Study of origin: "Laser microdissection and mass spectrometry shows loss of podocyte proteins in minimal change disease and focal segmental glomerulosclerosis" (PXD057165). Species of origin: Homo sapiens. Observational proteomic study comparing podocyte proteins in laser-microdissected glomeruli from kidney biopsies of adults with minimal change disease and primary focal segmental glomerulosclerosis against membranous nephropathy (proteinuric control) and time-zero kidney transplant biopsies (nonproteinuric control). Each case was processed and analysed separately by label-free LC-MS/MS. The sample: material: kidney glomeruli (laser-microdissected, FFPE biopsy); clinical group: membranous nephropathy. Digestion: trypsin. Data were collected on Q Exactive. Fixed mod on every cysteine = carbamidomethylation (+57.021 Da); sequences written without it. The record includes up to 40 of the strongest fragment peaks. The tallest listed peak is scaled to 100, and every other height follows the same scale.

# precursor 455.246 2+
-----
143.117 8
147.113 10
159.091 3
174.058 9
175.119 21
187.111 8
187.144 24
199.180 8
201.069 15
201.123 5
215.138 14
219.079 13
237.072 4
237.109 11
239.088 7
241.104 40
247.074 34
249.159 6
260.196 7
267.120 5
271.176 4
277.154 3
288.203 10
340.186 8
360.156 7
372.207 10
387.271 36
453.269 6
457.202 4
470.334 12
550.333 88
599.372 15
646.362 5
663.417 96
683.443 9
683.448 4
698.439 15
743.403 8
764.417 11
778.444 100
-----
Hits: {"MDLYVLR": 0.99}
Molecular formula: C41H68N10O11S; Explained intensity: 60%; Bond coverage: 6 of 6; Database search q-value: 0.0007; Measured neutral mass: 908.477 Da; Residues whose order the peaks leave open: none
Peaks accounted for: 175.119 is y1+ | 288.203 is y2+ | 387.271 is y3+ | 550.333 is y4+ | 663.417 is y5+ | 778.444 is y6+ | 247.074 is b2+ | 360.156 is b3+ | 271.176 is y2-NH3+ | 219.079 is a2+ | 249.159 is internal LY-CO | 277.154 is internal LY